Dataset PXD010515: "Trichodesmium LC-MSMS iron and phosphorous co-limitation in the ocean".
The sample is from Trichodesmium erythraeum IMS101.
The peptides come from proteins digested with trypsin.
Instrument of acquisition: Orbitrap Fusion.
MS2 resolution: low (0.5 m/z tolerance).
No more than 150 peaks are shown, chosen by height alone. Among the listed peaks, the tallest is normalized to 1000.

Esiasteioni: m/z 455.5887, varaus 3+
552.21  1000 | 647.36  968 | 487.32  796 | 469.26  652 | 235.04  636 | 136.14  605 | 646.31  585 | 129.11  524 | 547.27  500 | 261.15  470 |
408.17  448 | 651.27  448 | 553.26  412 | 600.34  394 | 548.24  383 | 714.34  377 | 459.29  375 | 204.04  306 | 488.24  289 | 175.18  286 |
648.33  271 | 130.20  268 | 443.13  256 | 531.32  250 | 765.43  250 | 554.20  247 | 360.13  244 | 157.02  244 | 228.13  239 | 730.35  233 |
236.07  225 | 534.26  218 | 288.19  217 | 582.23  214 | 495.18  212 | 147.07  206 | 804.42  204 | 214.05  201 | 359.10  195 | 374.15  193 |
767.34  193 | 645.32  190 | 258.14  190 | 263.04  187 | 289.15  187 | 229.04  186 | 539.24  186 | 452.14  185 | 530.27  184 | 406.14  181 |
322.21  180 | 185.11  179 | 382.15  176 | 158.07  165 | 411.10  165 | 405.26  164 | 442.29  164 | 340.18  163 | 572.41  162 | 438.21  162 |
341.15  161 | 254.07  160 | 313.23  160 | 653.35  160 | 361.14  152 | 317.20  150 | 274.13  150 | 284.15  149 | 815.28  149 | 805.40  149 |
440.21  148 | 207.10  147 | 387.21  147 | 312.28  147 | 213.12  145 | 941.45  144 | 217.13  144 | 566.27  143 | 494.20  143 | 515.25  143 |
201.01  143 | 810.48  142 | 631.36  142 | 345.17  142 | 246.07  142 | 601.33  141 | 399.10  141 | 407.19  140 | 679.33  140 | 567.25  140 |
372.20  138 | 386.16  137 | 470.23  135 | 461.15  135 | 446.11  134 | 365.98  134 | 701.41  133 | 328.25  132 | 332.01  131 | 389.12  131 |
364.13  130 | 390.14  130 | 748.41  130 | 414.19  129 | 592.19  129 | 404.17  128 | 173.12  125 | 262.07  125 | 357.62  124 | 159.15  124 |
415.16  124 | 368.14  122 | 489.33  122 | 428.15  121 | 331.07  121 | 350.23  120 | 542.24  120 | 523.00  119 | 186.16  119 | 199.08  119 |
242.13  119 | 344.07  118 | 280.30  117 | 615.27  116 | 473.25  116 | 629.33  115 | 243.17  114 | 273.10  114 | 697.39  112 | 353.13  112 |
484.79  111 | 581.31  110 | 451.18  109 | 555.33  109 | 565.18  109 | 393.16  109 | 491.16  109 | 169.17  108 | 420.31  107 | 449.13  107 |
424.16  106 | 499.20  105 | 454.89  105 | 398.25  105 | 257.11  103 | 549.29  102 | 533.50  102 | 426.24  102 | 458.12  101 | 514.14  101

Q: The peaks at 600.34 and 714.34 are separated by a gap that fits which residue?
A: The two peaks differ by 114.00; this matches asparagine (N), residue mass 114.04.

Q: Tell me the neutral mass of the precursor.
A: 1363.744 Da; that is (m/z − 1.00728) times 3.

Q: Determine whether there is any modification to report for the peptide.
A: No, nothing to report.

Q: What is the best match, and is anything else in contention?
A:
1. KSGTIINVGSFGGK	99%

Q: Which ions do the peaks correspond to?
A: 147.07 is y(1), 204.04 is y(2), 261.15 is y(3), 408.17 is y(4), 495.18 is y(5), 552.21 is y(6), 651.27 is y(7), 765.43 is y(8), 547.27 is y(11)(2+), 273.10 is b(3), 374.15 is b(4), 487.32 is b(5), 600.34 is b(6), 714.34 is b(7), 357.62 is b(7)(2+), 581.31 is b(12)(2+), 129.11 is y(1)-H2O, 469.26 is b(5)-H2O, 488.24 is b(5) iso1, 553.26 is y(6) iso1, 601.33 is b(6) iso1

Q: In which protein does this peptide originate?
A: Short-chain dehydrogenase/reductase SDR (Tery_3453, Q10YX9), residues 129 to 142.

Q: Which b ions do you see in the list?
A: b3, b4, b5, b6, b7 and b12.

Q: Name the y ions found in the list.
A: y1, y2, y3, y4, y5, y6, y7, y8 and y11.